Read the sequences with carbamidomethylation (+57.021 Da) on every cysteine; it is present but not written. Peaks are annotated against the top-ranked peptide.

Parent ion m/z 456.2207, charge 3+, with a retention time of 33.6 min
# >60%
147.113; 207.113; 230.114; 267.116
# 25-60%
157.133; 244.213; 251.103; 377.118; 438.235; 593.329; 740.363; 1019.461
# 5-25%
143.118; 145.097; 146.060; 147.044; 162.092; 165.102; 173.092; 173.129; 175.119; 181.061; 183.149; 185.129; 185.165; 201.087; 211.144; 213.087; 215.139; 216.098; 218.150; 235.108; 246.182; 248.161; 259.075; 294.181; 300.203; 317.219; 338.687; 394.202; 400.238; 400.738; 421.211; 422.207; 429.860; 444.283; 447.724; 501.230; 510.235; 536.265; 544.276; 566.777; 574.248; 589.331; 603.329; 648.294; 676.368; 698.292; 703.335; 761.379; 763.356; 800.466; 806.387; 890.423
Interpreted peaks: 147.113 (y(1)); 207.113 (a(2)); 218.150 (y(2)); 235.108 (b(2)); 501.230 (y(8)-H2O++); 510.235 (y(8)++); 566.777 (y(9)++); 761.379 (y(6)); 890.423 (y(7)); 1019.461 (y(8))
Candidates: {"YAIEEEEREAK": "99%"}
Modified residues: none; Calculated mass: 1365.6412 Da; Precursor mass error: -0.7 ppm; Explained intensity: 25%; Protein: LIM zinc finger domain containing protein (EHI_001070, C4M1I7); Measured neutral mass: 1365.640 Da; Residues the ladder does not order: Y1-A2, E6-E9

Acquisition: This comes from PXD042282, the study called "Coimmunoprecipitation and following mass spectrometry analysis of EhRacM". organism=Entamoeba histolytica HM-1:IMSS. Sample conditions: strain: HM-1:IMSS; material: trophozoites; genotype: HA-EhRacM overexpression; treatment: DSP crosslinking; medium: BIS medium; extract: anti-HA co-immunoprecipitation eluate. Digestion protease: trypsin. Tandem mass spectra were obtained on Orbitrap Fusion Lumos.